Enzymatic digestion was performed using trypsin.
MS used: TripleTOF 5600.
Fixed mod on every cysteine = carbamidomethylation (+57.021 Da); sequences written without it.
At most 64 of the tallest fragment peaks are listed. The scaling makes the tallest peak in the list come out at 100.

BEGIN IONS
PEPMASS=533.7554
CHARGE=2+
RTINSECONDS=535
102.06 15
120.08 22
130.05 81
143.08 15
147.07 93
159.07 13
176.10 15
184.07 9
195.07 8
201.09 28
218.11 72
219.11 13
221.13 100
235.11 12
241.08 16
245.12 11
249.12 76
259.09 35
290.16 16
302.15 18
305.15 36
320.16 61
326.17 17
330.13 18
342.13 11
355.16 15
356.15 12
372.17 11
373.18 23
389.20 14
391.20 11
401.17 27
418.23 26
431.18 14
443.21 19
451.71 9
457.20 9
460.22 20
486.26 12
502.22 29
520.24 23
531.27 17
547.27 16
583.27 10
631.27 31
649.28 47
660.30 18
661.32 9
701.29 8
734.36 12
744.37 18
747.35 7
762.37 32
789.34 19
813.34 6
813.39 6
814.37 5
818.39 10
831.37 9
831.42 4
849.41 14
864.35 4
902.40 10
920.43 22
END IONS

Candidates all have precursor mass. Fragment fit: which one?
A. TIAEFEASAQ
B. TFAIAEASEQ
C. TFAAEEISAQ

Choose C, TFAAEEISAQ.

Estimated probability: 99%
Explained peaks: y1 at 147.07; y2 at 218.11; y3 at 305.15; y4 at 418.23; y5 at 547.27; y7 at 747.35; y8 at 818.39; b2 at 249.12; b3 at 320.16; b4 at 391.20; b5 at 520.24; b6 at 649.28; b7 at 762.37; b8 at 849.41; b9 at 920.43; y1-NH3 at 130.05; y2-NH3 at 201.09; b3-H2O at 302.15; b4-H2O at 373.18; b5-H2O at 502.22; b6-H2O at 631.27; b7-H2O at 744.37; a2 at 221.13; internal-EEI at 372.17; internal-AAEE at 401.17; immonium E at 102.06; immonium F at 120.08